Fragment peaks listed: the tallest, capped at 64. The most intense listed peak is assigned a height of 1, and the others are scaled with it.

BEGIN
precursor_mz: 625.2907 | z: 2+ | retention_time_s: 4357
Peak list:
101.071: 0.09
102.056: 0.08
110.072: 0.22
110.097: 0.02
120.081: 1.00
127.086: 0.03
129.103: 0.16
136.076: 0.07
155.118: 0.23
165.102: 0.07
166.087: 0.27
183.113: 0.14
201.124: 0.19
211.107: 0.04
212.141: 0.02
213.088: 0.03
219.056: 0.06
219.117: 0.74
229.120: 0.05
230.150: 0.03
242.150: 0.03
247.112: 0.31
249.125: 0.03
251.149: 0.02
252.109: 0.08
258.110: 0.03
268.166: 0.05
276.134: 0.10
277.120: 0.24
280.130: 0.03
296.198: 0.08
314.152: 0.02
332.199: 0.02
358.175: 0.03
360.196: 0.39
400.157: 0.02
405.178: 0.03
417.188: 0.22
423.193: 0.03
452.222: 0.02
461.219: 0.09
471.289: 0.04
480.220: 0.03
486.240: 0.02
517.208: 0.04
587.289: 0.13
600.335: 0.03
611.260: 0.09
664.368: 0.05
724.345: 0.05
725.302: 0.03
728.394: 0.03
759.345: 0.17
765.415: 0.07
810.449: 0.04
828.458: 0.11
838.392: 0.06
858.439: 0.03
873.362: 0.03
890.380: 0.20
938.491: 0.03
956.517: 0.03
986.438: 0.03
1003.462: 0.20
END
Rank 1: M[Oxidation]VIMGDGLHNF
Match confidence: 80%
Next best: M[Oxidation]VIMGDGIHNF, 15%
I/L variants: identical fragment masses.
Neutral mass: 1248.567 Da
Labelled peaks under the best match:
  110.072 imm(H)
  120.081 imm(F)
  166.087 y1+
  183.113 b2-CH4SO+
  219.117 a2+
  247.112 b2+
  251.149 int. LH
  252.109 int. HN
  280.130 y2+
  296.198 b3-CH4SO+
  332.199 a3+
  360.196 b3+
  417.188 y3+
  587.289 y5+
  759.345 y7+
  873.362 y8-NH3+
  890.380 y8+
  986.438 y9-NH3+
  1003.462 y9+

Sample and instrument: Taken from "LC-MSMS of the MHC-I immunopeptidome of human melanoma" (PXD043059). Taxonomy: Homo sapiens. Experimental condition: extract: MHC class I immunoprecipitated peptides. No protease was added before measurement. The data come from orbitrap.